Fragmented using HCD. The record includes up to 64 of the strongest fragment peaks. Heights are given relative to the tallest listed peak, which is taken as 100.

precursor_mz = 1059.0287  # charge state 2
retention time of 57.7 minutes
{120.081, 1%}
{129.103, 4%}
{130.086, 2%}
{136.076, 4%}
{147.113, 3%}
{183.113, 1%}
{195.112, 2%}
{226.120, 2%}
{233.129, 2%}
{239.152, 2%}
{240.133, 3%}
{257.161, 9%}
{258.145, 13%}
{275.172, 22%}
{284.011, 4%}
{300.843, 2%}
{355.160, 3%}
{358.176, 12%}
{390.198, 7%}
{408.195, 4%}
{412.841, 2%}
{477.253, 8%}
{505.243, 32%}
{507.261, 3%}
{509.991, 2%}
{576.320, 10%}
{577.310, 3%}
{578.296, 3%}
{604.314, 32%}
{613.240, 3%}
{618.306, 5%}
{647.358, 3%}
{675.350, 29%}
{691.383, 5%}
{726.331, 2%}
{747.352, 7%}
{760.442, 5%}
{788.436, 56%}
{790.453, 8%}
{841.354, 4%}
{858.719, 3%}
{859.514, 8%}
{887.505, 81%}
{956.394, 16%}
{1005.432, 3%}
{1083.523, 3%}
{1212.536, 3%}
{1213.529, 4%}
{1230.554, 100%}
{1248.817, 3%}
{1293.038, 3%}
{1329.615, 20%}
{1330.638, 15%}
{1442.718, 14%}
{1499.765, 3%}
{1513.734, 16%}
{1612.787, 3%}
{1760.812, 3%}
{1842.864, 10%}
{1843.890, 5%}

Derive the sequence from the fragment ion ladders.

Precursor m/z = 1059.0287, charge = 2+, neutral mass = 2116.043 Da.

The y series is read from the C-terminus and starts from water plus a proton (19.018):
y1 147.113: +128.095 = K
y2 275.172: +128.059 = Q
y3 390.198: +115.026 = D
y5 618.306: +228.108 = tentatively D + L/I, or E + V, or M + P, order unknown
y6 747.352: +129.046 = E
y8 1005.432: +258.080 = tentatively E + E
y10 1230.554: +225.122 = tentatively P + Q, order unknown
y11 1329.615: +99.061 = V
y12 1442.718: +113.103 = L/I
From the final y ion to the whole peptide (MH+): 674.33 = a gap that this step does not resolve

b-ion ladder, read starting at the N-terminus, from a single proton (1.007):
b2 195.112: +194.105 = tentatively P + P
b3 358.176: +163.064 = Y
b4 505.243: +147.067 = F
b5 604.314: +99.071 = V
b6 675.350: +71.036 = A
b7 788.436: +113.086 = L/I
b8 887.505: +99.069 = V
b ion 1842.864: +955.359 = a gap that this step does not resolve
Step from the final b ion to the whole peptide (MH+ - H2O): 256.18 = tentatively K + K

What the steps support is {194.105}YFVALV{225.122}{258.080}E{228.108}DQK; they leave the rest open. L stands for leucine or isoleucine, which have the same mass.

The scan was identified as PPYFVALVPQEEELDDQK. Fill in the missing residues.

- PP: calculated 194.106, observed 194.105
- PQ: calculated 225.111, observed 225.122
- EE: calculated 258.085, observed 258.080
- LD: calculated 228.111, observed 228.108
Peptide mass: 2116.036 Da (calculated).

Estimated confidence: near certain, 99%
Annotated peaks:
y1 +K 147.113
y2 +Q 275.172
y3 +D 390.198
y5 +LD 618.306
y6 +E 747.352
y8 +EE 1005.432
y10 +PQ 1230.554
y11 +V 1329.615
y12 +L 1442.718
y13 +A 1513.734
y14 +V 1612.787
b2 +PP 195.112
b3 +Y 358.176
b4 +F 505.243
b5 +V 604.314
b6 +A 675.350
b7 +L 788.436
b8 +V 887.505
b16 1842.864
y1-H2O 129.103
y1-NH3 130.086
y2-H2O 257.161
y2-NH3 258.145
y10-H2O 1212.536
y10-NH3 1213.529
a4 477.253
a5 576.320
a6 647.358
a7 760.442
a8 859.514
internal PQ 226.120
internal PQE 355.160
internal PYF 408.195
internal PYFV 507.261
internal PYFVA 578.296
internal PYFVAL 691.383
internal PQEEEL 726.331
immonium F 120.081
immonium Y 136.076